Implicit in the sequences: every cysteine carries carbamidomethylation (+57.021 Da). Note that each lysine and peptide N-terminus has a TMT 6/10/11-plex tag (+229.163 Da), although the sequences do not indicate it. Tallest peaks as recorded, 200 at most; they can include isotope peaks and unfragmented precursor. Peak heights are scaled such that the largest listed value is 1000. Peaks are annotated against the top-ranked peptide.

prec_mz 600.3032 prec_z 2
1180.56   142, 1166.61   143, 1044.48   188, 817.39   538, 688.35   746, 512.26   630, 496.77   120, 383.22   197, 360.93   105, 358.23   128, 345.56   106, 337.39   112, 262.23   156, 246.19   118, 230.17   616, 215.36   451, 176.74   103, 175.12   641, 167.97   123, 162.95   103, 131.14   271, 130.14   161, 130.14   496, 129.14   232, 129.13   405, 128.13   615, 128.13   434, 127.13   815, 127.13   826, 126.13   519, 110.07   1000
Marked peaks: 175.12 = y1; 383.22 = y3; 512.26 = y4; 358.23 = b1; 688.35 = b4; 817.39 = b5; 110.07 = imm. H; 230.17 = tag ion; 126.13 = tag reporter; 127.13 = tag reporter; 127.13 = tag reporter; 128.13 = tag reporter; 128.13 = tag reporter; 129.13 = tag reporter; 129.14 = tag reporter; 130.14 = tag reporter; 130.14 = tag reporter; 131.14 = tag reporter
Call: QNTDEHAR
ID confidence: 95%
Calculated monoisotopic mass: 1198.5894 Da
Precursor mass error: +2.1 ppm
Share of listed intensity explained: 82%
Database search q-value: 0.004
Protein match: Dolichyl-diphosphooligosaccharide--protein glycosyltransferase subunit STT3B (Stt3b, Q3TDQ1)
Location: 590-597
Measured neutral mass: 1198.592 Da
Order taken from the database: N2-D4, H6-A7

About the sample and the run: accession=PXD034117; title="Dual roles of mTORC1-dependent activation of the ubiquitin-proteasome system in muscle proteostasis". Organism(s): Mus musculus. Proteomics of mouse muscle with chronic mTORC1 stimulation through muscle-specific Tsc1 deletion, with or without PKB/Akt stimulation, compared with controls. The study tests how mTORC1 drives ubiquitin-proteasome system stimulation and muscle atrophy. Sample conditions: material: skeletal muscle. Cleaved with trypsin. Instrument = Q Exactive HF.